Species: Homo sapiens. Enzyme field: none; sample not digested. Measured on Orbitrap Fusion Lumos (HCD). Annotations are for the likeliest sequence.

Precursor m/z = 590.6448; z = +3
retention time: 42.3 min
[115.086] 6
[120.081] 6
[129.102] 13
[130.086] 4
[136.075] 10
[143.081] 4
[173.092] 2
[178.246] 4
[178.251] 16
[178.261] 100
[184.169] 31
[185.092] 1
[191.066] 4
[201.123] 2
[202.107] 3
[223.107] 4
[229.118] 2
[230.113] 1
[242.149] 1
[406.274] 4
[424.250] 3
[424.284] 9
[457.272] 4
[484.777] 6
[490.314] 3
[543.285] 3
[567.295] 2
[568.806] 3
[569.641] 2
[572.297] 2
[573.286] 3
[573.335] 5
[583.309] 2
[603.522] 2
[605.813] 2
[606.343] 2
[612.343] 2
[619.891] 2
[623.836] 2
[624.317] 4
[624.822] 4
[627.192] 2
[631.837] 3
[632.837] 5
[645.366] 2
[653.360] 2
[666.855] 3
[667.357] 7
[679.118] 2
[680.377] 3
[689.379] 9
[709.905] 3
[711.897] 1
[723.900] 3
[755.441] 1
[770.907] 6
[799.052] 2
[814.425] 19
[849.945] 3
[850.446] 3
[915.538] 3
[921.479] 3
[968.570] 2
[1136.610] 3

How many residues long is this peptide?
15 residues in total.

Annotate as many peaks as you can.
115.09 (a2+); 120.08 (imm(F)); 136.08 (imm(Y)); 143.08 (b2+); 230.11 (b3+); 543.29 (y13+++); 568.81 (y9++); 623.84 (y10-H2O++); 624.32 (y10-NH3++); 624.82 (y10-NH3++ 13C); 632.84 (y10++); 645.37 (y5+); 680.38 (y11-H2O++); 689.38 (y11++); 770.91 (y12++); 814.43 (y13++); 849.95 (y14++); 850.45 (y14++ 13C); 921.48 (y7+); 1136.61 (y9+)

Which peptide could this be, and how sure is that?
AASYIQSKFEDLNKR
Confidence: 99%
Other possibilities: -